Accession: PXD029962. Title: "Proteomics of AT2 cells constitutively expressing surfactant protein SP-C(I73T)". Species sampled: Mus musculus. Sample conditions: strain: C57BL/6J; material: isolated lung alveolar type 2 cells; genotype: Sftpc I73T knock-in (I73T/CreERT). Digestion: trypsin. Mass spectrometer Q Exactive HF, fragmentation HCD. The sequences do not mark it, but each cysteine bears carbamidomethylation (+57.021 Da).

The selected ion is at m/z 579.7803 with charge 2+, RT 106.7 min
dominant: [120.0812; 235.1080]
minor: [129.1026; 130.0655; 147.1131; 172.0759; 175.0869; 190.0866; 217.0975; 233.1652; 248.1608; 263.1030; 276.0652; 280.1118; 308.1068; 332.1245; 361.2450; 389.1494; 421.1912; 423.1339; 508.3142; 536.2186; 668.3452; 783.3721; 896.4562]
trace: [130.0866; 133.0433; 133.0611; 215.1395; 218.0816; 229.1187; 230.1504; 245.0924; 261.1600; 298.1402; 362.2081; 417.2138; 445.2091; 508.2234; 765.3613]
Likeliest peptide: DFIDCFLTK
Assignment confidence: almost certain
Close rivals: -
Modified residues: only the fixed ones; Chemical formula: C53H79N11O16S; Calculated monoisotopic mass: 1157.5427 Da; Precursor error: +2.9 ppm; Bonds covered: 7 of 8; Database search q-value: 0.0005; Order taken from the database: D1-F2
Marked peaks: 120.0812 [Imm-F]; 129.1026 [y1-H2O]; 130.0866 [y1-NH3]; 133.0433 [Imm-C(cam)]; 147.1131 [y1]; 215.1395 [internal LT]; 229.1187 [internal ID]; 230.1504 [y2-H2O]; 233.1652 [internal FI-CO]; 235.1080 [a2]; 245.0924 [b2-H2O]; 248.1608 [y2]; 261.1600 [internal FI]; 263.1030 [b2]; 276.0652 [internal DC]; 280.1118 [internal CF-CO]; 308.1068 [internal CF]; 361.2450 [y3]; 362.2081 [internal FLT]; 389.1494 [internal IDC]; 421.1912 [internal CFL]; 423.1339 [internal DCF]; 508.3142 [y4]; 536.2186 [internal FIDC]; 668.3452 [y5]; 765.3613 [y6-H2O]; 783.3721 [y6]; 896.4562 [y7]